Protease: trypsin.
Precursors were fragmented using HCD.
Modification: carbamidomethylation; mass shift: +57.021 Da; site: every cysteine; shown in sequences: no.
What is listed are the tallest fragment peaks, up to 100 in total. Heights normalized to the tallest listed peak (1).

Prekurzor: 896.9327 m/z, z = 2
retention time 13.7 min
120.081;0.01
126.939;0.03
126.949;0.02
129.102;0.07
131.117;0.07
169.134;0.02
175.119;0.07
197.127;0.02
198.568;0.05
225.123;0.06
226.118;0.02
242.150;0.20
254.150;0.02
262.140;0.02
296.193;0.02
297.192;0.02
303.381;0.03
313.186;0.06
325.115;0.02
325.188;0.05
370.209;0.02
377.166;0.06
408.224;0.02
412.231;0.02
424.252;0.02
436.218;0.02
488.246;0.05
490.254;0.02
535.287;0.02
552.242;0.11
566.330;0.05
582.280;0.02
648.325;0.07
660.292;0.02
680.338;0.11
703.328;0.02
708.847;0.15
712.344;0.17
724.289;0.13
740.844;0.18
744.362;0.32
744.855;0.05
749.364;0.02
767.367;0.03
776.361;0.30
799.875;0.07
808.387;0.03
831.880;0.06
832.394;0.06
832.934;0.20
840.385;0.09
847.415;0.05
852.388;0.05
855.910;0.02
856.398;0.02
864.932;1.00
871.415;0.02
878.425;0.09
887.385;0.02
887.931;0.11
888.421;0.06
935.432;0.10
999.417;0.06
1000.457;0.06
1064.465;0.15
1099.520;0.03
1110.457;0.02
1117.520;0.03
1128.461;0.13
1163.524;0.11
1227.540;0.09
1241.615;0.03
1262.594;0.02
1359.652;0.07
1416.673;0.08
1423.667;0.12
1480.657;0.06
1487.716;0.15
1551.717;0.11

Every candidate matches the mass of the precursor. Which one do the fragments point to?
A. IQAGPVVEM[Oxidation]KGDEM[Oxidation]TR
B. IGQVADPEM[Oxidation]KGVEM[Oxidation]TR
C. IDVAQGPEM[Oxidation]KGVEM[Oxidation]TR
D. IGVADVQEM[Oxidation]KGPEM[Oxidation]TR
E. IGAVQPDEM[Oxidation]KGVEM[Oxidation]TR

The answer is IQAGPVVEM[Oxidation]KGDEM[Oxidation]TR, option A. The matched b and y ions number 20 for A, 4 for B, 4 for C, 4 for D and 9 for E.

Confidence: 0.99
Assignments: y1+ = 175.119 | y4+ = 552.242 | y6+ = 724.289 | y7+ = 852.388 | y8+ = 999.417 | y9+ = 1128.461 | y10+ = 1227.540 | y12+ = 1423.667 | y12++ = 712.344 | y13+ = 1480.657 | y13++ = 740.844 | y14+ = 1551.717 | y14++ = 776.361 | y15++ = 840.385 | b2+ = 242.150 | b3+ = 313.186 | b4+ = 370.209 | b6+ = 566.330 | b10++ = 535.287 | b12+ = 1241.615 | y4-CH4SO+ = 488.246 | y6-CH4SO+ = 660.292 | y9-CH4SO+ = 1064.465 | y9-H2O+ = 1110.457 | y11-CH4SO+ = 1262.594 | y12-CH4SO+ = 1359.652 | y12-H2O++ = 703.328 | y13-CH4SO+ = 1416.673 | y13-CH4SO++ = 708.847 | y14-CH4SO+ = 1487.716 | y14-CH4SO++ = 744.362 | y14-H2O++ = 767.367 | y15-CH4SO++ = 808.387 | y15-NH3++ = 831.880 | b2-NH3+ = 225.123 | precursor-CH4SO++ = 864.932 | precursor-H2O++ = 887.931 | precursor-NH3++ = 888.421 | internal AGP = 226.118 | internal GPV = 254.150 | internal AGPV = 325.188